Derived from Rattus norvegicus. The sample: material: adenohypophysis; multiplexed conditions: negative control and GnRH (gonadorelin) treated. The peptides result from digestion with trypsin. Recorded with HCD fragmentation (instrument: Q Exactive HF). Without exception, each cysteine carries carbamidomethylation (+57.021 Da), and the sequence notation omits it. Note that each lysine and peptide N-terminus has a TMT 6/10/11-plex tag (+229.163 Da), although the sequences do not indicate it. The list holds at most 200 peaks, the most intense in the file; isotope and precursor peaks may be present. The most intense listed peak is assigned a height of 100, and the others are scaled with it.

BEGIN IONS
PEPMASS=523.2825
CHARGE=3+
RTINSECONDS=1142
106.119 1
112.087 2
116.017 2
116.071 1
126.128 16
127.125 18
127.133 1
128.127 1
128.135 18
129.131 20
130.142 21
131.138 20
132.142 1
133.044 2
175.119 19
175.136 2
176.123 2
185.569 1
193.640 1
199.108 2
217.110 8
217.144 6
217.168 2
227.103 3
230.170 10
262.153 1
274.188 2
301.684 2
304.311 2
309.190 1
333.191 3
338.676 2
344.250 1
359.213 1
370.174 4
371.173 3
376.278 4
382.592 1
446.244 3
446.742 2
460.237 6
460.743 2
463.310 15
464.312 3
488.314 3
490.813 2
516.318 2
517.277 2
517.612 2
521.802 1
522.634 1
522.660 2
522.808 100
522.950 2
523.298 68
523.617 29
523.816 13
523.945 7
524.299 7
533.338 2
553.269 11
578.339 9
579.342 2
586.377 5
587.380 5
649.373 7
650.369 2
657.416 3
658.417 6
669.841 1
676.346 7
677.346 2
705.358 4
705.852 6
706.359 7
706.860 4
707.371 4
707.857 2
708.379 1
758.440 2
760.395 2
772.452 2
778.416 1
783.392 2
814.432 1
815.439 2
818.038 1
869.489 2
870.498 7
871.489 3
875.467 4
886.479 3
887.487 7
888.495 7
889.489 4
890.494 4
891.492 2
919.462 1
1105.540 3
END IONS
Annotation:
376.28  y1
463.31  y2
578.34  y3
649.37  y4
778.42  y5
875.47  y6
193.64  b1++
533.34  b2
919.46  b5
460.24  b5++
1105.54  b7
553.27  b7++
760.40  y5-H2O
516.32  b2-NH3
676.35  b3-NH3
338.68  b3-NH3++
517.28  prec-H2O+++
112.09  immonium R-NH3
133.04  immonium C(cam)
230.17  whole tag
126.13  tag reporter
127.13  tag reporter
127.13  tag reporter
128.13  tag reporter
128.14  tag reporter
129.13  tag reporter
130.14  tag reporter
131.14  tag reporter
132.14  tag reporter isotope
464.31  y2 isotope
517.61  prec-H2O+++ isotope
579.34  y3 isotope
677.35  b3-NH3 isotope
Sequence: RFCPEADSK [99%]
Molecular formula: C62[13C]8H112N16[15N]2O20S
Calculated mass: 1566.8230 Da
Mass error: +1.7 ppm
Intensity explained: 34%
Bond coverage: 8 of 8
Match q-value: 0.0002
Taxon: Rattus norvegicus
Neutral mass: 1566.826 Da
Order not fixed by the main ion series: none